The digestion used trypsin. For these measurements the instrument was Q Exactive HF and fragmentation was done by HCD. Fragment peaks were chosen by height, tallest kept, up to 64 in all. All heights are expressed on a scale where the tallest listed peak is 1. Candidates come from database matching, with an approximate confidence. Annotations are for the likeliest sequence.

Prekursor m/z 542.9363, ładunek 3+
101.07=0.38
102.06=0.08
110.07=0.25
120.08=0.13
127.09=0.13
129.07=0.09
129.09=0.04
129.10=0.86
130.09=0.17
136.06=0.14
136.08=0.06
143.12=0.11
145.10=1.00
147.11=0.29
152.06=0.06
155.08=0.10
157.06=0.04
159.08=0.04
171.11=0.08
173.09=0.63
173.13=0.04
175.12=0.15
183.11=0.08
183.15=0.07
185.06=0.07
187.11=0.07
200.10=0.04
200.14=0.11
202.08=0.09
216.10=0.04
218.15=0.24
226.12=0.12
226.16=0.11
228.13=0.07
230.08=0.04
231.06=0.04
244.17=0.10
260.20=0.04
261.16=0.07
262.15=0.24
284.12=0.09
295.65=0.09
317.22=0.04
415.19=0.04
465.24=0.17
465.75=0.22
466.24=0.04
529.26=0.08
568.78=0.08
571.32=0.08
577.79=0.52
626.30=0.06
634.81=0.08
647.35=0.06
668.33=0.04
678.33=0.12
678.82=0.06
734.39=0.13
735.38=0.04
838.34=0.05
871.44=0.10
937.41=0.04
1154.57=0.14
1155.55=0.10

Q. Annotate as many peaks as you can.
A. 147.11 = y1, 218.15 = y2, 317.22 = y3, 647.35 = y6, 734.39 = y7, 871.44 = y8, 529.26 = y10++, 1154.57 = y11, 577.79 = y11++, 634.81 = y12++, 678.33 = y13++, 173.09 = b2, 129.10 = y1-H2O, 130.09 = y1-NH3, 200.14 = y2-H2O, 568.78 = y11-H2O++, 626.30 = y12-NH3++, 155.08 = b2-H2O, 145.10 = a2, 244.17 = a3, 143.12 = int. AV-CO, 159.08 = int. SA, 171.11 = int. AV, 187.11 = int. VS, 202.08 = int. SN, 228.13 = int. QV, 284.12 = int. PGE, 101.07 = immonium Q, 102.06 = immonium E, 110.07 = immonium H

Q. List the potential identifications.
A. TAVSNPGEHSAMQVAK
Probability correct: 0.99

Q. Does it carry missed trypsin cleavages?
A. No missed cleavages.

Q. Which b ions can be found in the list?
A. b2.